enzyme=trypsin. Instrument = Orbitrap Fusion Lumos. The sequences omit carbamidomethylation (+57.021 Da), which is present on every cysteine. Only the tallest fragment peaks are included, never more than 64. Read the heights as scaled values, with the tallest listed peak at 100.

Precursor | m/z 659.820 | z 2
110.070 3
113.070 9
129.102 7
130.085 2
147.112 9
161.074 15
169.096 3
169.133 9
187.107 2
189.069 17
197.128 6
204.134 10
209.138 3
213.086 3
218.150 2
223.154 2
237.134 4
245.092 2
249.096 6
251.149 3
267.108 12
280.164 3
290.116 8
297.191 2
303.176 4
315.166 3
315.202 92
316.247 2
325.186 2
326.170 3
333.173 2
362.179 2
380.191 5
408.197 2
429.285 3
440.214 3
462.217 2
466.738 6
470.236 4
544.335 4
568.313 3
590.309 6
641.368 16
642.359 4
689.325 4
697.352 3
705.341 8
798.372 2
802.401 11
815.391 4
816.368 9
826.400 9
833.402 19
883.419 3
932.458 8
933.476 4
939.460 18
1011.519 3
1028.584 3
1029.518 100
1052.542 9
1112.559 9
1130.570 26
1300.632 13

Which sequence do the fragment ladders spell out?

Precursor at m/z 659.820 and 2+, hence neutral mass 1317.625 Da.

y ladder, starting at 19.018 for water plus a proton, read from the C-terminus:
y1 147.112: +128.094 = K
y2 204.134: +57.022 = G
y3 333.173: +129.039 = E
y4 462.217: +129.044 = E
y5 590.309: +128.092 = K
y6 705.341: +115.032 = D
y7 833.402: +128.061 = Q
y8 932.458: +99.056 = V
y9 1029.518: +97.060 = P
y10 1130.570: +101.052 = T
How far from the last y ion to MH+? 188.06 = a gap consistent with G + M, or S + T

b fragments, read from the N-terminus, starting with one proton (1.007):
b2 189.069: +188.062 = a gap consistent with G + M, or S + T
b3 290.116: +101.047 = T

What the steps support is [188.062]TPVQDKEEGK; they leave the rest open.

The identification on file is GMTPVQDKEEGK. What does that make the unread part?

- GM: calculated 188.062, observed 188.062
Total: 1317.623 Da calculated, 1317.625 Da from the precursor.

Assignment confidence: almost certain
Marked peaks: y9 = 1029.52, y10 = 1130.57, y7 = 833.40, b2 = 189.07, a2 = 161.07, y2 = 204.13, y1 = 147.11, PV-CO internal = 169.13, y7-NH3 = 816.37, y10-H2O = 1112.56, b3 = 290.12, y8 = 932.46, y6 = 705.34, y1-H2O = 129.10, y5 = 590.31, PV internal = 197.13, y8++ = 466.74, y7-H2O = 815.39, PVQD internal = 440.21, y3-H2O = 315.17, y9-H2O = 1011.52, PVQDKE internal = 697.35, y4 = 462.22, PVQ internal = 325.19, y1-NH3 = 130.09, y3 = 333.17, y2-NH3 = 187.11, y7-H2O++ = 408.20